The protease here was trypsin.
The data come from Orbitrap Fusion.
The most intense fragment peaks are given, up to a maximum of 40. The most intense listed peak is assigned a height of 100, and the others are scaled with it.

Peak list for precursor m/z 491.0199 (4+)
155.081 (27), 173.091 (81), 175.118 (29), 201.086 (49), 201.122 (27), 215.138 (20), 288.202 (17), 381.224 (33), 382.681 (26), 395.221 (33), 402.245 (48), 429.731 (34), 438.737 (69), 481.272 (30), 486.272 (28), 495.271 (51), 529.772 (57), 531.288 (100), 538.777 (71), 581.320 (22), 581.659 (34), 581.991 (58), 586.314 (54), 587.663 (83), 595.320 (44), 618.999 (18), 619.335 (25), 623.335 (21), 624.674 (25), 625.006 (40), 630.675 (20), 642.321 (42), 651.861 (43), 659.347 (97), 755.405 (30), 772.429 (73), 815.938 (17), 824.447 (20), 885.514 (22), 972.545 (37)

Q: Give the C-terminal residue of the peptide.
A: That is arginine (R).

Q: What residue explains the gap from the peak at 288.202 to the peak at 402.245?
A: Difference 114.043, in line with asparagine (N) (residue mass 114.043).

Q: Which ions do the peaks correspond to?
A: 175.118 y1, 288.202 y2, 402.245 y3, 531.288 y4, 659.347 y5, 772.429 y6, 885.514 y7, 972.545 y8, 824.447 y14^2, 587.663 y15^3, 630.675 y16^3, 201.086 b2, 755.405 b7, 538.777 b10^2, 595.320 b11^2, 651.861 b12^2, 642.321 y5-17, 815.938 y14-17^2, 529.772 b10-18^2, 586.314 b11-18^2, 173.091 a2, 201.122 internal SI

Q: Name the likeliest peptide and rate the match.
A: AELEGRVPHSIIQENLR 99%

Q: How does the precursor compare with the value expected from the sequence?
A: Theoretical m/z = 491.0195, thus error = +0.7 ppm.

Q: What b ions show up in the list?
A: b2, b7, b10, b11 and b12.

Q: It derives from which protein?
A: DUF1700 domain-containing protein (ABID13_003166, A0A3E2VJQ0, Enterocloster citroniae), residues 12 to 28; number of other genes with the same peptide: 1.

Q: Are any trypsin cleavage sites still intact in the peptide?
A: 1, C-terminal to R6.